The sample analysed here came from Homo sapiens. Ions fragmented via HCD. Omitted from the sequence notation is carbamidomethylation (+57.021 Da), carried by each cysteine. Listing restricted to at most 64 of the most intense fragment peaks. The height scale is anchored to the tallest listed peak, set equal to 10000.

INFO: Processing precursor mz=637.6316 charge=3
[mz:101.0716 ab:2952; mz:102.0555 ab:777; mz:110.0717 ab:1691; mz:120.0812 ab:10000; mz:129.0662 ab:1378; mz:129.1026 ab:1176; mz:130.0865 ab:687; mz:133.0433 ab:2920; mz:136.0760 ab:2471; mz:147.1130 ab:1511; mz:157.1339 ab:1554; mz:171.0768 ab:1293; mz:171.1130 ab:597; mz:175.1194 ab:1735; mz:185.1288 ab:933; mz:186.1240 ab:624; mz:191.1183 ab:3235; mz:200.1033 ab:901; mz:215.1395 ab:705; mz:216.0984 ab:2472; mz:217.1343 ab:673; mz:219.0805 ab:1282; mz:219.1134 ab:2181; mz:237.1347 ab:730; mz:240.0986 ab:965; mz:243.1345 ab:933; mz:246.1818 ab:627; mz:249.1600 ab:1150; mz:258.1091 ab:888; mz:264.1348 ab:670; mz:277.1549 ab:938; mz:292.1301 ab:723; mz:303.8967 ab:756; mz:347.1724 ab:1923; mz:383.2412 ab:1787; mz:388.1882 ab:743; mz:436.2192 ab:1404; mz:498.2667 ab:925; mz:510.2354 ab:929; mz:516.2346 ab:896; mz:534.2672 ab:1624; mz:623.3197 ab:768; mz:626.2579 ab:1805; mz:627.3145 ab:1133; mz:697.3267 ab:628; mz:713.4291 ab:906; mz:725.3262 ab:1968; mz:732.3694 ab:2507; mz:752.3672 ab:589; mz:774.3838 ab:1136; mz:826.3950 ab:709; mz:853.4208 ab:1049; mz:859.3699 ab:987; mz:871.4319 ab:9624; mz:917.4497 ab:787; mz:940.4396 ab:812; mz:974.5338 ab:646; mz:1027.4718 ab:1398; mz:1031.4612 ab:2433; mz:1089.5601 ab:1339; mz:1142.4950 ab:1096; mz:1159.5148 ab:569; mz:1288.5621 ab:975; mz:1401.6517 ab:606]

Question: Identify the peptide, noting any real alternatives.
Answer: {"FAQYLQ[+0.9840]QCPFEDHVK": "95%"}

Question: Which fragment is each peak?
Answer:
- y(1), 147.1130
- y(2), 246.1818
- y(3), 383.2412
- y(4), 498.2667
- y(5), 627.3145
- y(6), 774.3838
- y(7), 871.4319
- y(7)^2+, 436.2192
- y(8), 1031.4612
- y(8)^2+, 516.2346
- y(9), 1159.5148
- y(10), 1288.5621
- y(11), 1401.6517
- b(2), 219.1134
- b(3), 347.1724
- b(4), 510.2354
- b(5), 623.3197
- b(6), 752.3672
- y(1)-H2O, 129.1026
- y(1)-NH3, 130.0865
- y(7)-H2O, 853.4208
- y(9)-NH3, 1142.4950
- a(2), 191.1183
- internal-AQ, 200.1033
- internal-LQ[+0.9840]-CO, 215.1395
- internal-HV, 237.1347
- internal-LQ[+0.9840], 243.1345
- internal-YL-CO, 249.1600
- internal-Q[+0.9840]Q, 258.1091
- internal-QY-CO, 264.1348
- internal-YL, 277.1549
- internal-QY, 292.1301
- internal-PFEDH, 626.2579
- internal-PFEDHV, 725.3262
- Imm-Q, 101.0716
- Imm-E, 102.0555
- Imm-H, 110.0717
- Imm-F, 120.0812
- Imm-C(cam), 133.0433
- Imm-Y, 136.0760

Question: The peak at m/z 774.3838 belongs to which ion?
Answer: Identity of m/z 774.3838: y(6) - the last 6 residues (FEDHVK), charge 1+.